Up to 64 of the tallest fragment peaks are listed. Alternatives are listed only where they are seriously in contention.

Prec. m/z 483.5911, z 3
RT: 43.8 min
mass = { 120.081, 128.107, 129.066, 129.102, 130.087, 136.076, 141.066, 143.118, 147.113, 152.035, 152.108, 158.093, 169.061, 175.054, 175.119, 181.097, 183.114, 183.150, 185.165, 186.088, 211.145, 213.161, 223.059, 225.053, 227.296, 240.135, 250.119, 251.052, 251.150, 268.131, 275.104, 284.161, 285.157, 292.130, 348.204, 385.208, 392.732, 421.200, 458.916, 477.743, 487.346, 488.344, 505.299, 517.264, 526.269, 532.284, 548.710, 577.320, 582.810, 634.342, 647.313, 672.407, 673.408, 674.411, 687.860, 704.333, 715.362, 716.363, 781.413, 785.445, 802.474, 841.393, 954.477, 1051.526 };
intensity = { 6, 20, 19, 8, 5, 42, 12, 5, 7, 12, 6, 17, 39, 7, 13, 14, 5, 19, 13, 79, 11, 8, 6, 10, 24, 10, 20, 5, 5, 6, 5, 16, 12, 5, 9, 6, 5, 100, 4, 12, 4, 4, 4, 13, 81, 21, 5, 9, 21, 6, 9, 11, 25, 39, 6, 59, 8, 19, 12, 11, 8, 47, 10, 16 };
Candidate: GQVLPIHGDGSNVR
Confidence in the match: secure
Modifications: none | Calculated mass: 1447.7532 Da | Matched intensity: 59% | Bonds covered: 9 of 13 | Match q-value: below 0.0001 | Protein: Trifunctional UDP-glucose 4,6-dehydratase/UDP-4-keto-6-deoxy-D-glucose 3,5-epimerase/UDP-4-keto-L-rhamnose-reductase RHM1 (RHM1, Q9SYM5) | Residues: 210-223 | Neutral mass: 1447.751 Da
Marked peaks: a2 (158.093); b2-NH3 (169.061); y1 (175.119); int LP-CO (183.150); int VL-CO (185.165); b2 (186.088); int LP (211.145); int VL (213.161); int IH (251.150); b3-NH3 (268.131); b3 (285.157); int PIH (348.204); b8-H2O++ (392.732); y8++ (421.200); y9++ (477.743); y10-H2O++ (517.264); y10++ (526.269); y5 (532.284); y11++ (582.810); y6 (647.313); y13-NH3++ (687.860); y7 (704.333); y8 (841.393); y9 (954.477); y10 (1051.526)

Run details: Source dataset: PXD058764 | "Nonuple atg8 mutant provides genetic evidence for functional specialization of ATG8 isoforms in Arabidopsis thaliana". This one is from Arabidopsis thaliana. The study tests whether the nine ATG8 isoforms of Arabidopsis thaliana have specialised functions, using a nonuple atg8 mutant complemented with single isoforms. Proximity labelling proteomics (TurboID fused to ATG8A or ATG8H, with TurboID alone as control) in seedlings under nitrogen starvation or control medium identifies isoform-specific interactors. Conditions of this sample: strain: Col-0; material: seedlings, 7-day-old; extract: streptavidin pull-down of biotinylated proteins, on-bead trypsin digest. Proteins were proteolysed with trypsin. Fragment spectra were generated by HCD and measured on Orbitrap Exploris 480.